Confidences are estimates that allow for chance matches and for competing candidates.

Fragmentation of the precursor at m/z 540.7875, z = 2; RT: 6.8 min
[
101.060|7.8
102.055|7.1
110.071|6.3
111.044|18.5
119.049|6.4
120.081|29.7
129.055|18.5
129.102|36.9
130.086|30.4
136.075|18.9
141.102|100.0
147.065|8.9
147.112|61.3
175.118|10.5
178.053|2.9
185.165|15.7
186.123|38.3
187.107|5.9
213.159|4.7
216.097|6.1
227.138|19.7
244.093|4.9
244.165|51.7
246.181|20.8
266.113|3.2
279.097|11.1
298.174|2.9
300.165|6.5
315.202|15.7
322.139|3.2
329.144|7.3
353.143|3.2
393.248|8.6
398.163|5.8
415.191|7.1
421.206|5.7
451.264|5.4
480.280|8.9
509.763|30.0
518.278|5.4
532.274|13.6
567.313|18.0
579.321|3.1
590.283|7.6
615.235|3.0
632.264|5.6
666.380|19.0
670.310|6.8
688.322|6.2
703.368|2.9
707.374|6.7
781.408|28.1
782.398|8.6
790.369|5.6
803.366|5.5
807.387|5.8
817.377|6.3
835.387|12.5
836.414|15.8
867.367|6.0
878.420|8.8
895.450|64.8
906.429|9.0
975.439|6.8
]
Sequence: (cam)-KNDVSSFVK (0.70) / K(cam)NDVSSFVK (0.20)
From protein: Mitochondrial substrate carrier family protein ancA (ancA, O97470) | Measured neutral mass: 1079.560 Da
Ion assignments, taking the likeliest candidate: imm(F) 120.081, y1-18 129.102, y1-17 130.086, y1 147.112, b1 186.123, internal VS 187.107, y2 246.181, b2 300.165, internal SSF 322.139, internal NDV 329.144, y3 393.248, b3-17 398.163, b3 415.191, internal VSSF 421.206, y4 480.280, parent-17(2+) 532.274, y5 567.313, y6 666.380, b6-18 670.310, b6 688.322, y7 781.408, b7-18 817.377, b7 835.387, y8-17 878.420, y8 895.450

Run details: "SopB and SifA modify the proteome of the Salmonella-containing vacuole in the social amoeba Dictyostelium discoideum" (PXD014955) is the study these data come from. Organisms in this study: Dictyostelium discoideum and Salmonella enterica subsp. enterica serovar Typhimurium str. 14028S. Vacuole-enriched fractions run on NuPAGE 4-12% gel, each lane cut into 10 slices, reduced, alkylated, in-gel trypsin digestion, C18 desalting; nano-LC (EASY-nLC 1000, 15 cm C18, 30 min gradient) on Q Exactive Plus, DDA top-10 HCD. Experimental condition: fraction: gel slice 1. The peptides result from digestion with trypsin. The spectra were recorded with HCD fragmentation.